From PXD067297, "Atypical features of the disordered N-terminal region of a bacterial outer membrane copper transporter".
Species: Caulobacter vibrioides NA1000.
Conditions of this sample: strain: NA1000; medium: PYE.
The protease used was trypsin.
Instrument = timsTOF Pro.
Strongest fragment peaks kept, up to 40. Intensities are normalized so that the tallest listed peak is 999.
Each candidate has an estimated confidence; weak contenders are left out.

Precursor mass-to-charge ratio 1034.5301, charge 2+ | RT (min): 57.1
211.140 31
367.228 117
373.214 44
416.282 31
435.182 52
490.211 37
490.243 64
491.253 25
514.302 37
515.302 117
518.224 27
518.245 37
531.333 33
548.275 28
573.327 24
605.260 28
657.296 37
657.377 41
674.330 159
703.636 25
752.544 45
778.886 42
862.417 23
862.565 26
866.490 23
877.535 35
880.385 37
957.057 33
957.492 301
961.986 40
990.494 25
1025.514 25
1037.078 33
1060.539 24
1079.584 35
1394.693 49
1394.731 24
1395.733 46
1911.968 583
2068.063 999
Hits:
- GVPIFC(cam)PAFVDSSAGFGLVK, favoured, 70%
Precursor neutral mass: 2067.046 Da
Matched peaks:
367.23	b4
416.28	y4
514.30	b5
518.25	int(PIFC(cam))
674.33	b6
1025.51	prec-H2O 2+
1079.58	y11
1394.73	y14
1911.97	y18
2068.06	prec